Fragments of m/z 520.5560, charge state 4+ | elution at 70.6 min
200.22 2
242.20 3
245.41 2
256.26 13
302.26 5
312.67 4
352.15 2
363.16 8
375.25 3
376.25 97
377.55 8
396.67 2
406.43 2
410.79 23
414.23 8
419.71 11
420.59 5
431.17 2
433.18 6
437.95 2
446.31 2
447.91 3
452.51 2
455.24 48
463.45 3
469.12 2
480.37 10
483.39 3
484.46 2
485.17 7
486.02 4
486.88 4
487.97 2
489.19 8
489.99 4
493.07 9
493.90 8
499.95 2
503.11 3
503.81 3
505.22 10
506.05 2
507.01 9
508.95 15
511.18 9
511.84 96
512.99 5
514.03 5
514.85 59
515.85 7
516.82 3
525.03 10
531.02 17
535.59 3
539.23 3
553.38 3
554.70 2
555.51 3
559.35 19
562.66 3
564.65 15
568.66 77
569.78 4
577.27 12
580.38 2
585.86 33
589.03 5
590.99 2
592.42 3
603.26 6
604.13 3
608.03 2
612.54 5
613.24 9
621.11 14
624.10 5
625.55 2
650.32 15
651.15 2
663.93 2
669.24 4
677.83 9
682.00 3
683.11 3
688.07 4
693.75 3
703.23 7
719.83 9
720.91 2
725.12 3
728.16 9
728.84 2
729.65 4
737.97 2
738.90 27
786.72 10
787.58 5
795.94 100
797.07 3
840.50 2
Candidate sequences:
1. [TMT6plex]-PSPLTLAPHDFANIK[TMT6plex] - 99%
Chemical formula: C91[13C]8H157N21[15N]2O25
Calculated monoisotopic mass: 2078.1930 Da
Precursor mass error: +0.9 ppm
Explained intensity: 33%
Bonds covered: 7 of 14
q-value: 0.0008
Source protein: Coatomer subunit beta (Copb1, Q9JIF7)
Location: 772-786
Measured neutral mass: 2078.195 Da
Fragment annotation: 376.25 (y1), 414.23 (b2), 455.24 (b7++), 511.18 (b3), 585.86 (y8++), 621.11 (b10-H2O++ or y9++), 677.83 (y10++), 738.90 (b12++), 795.94 (b13++)

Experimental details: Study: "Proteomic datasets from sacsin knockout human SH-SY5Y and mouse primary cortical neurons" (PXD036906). Organism of origin: Mus musculus. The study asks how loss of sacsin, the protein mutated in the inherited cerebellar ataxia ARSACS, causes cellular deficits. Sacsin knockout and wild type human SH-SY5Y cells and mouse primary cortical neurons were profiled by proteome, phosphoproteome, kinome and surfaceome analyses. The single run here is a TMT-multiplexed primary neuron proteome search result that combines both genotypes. Enzyme used for proteolysis: trypsin. Fragmentation: CID. Fragments were measured at unit resolution, so match them within 0.5 m/z.